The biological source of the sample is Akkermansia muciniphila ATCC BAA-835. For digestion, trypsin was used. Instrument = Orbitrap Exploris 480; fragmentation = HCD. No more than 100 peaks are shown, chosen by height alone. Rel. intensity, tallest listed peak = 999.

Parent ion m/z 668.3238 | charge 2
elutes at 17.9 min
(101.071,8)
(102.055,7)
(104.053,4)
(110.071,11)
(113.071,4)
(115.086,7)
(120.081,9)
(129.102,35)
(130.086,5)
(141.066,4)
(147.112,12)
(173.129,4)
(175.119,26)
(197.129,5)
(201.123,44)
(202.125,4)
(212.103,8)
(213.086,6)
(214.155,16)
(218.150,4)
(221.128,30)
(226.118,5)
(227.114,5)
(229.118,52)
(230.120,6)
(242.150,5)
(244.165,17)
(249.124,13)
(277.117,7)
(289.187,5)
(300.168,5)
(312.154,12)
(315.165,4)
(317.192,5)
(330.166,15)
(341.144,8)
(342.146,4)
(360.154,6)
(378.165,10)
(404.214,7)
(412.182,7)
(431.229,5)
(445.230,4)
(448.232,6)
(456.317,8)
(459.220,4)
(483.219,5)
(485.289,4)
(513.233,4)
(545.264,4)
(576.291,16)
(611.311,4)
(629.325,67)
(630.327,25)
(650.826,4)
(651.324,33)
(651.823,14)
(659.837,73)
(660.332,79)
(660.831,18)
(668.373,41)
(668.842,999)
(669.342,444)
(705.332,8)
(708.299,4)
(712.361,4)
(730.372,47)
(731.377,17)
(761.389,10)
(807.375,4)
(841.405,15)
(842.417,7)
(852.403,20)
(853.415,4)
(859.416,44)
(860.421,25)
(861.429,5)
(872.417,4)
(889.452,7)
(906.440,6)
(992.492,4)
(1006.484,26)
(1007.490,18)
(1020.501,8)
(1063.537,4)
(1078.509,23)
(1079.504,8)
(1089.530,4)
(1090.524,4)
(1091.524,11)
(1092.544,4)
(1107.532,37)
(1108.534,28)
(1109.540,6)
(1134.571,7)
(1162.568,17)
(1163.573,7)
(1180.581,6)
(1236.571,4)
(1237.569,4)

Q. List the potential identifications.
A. VETFETPQDAAK
Confidence: 0.99

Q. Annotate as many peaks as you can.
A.
immonium Q	101.071
immonium E	102.055
immonium F	120.081
y1-H2O+	129.102
y1-NH3+	130.086
y1+	147.112
a2+	201.123
a2+ isotope	202.125
y2+	218.150
b2+	229.118
b2+ isotope	230.120
y3+	289.187
b3-H2O+	312.154
y6++	315.165
b3+	330.166
int. PQD	341.144
int. PQD isotope	342.146
int. ETF-H2O	360.154
int. ETF	378.165
y4+	404.214
int. PQDA	412.182
b4-H2O+	459.220
int. PQDAA	483.219
y10-H2O++	545.264
y6-H2O+	611.311
y6+	629.325
y6+ isotope	630.327
y7-H2O+	712.361
y7+	730.372
y7+ isotope	731.377
y8-H2O+	841.405
y8+	859.416
y8+ isotope	860.421
y8+ 2nd isotope	861.429
y9+	1006.484
y9+ isotope	1007.490
y10-H2O+	1089.530
y10+	1107.532
y10+ isotope	1108.534
y10+ 2nd isotope	1109.540
y11+	1236.571
y11+ isotope	1237.569

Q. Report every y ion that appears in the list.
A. y1, y2, y3, y4, y6, y7, y8, y9, y10 and y11.

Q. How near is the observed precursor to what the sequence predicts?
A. The error is -1.8 ppm, given a calculated m/z of 668.3250.

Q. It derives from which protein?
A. Glucosamine-6-phosphate deaminase (nagB, B2UN29), residues 59 to 70.